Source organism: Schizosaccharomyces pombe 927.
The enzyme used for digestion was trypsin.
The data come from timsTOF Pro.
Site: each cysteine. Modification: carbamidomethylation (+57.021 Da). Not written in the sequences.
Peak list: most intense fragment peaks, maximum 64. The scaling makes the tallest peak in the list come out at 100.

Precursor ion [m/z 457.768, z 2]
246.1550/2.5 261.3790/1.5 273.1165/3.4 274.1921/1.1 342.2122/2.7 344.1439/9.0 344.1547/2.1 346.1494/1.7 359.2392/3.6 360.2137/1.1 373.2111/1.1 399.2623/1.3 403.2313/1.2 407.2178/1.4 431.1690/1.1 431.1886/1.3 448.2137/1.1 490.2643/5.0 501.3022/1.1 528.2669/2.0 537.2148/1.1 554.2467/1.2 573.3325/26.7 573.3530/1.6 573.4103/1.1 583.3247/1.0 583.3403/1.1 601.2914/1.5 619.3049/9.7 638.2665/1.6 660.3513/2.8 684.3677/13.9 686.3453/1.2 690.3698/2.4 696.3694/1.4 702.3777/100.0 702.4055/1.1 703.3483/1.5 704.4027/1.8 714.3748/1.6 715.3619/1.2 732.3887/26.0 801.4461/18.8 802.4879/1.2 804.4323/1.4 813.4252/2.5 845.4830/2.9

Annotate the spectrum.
[(246.1550, "y2"), (359.2392, "y3"), (573.3325, "y5"), (702.3777, "y6"), (801.4461, "y7"), (342.2122, "y3-NH3"), (684.3677, "y6-H2O"), (344.1439, "int VED")]

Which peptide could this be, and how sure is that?
LVEDVLAR - 99%
Likely interfering peptide: AILESLDR, 2+, precursor 458.76. Ions: y3 403.2313, y4 490.2643, y5 619.3049, y6 732.3887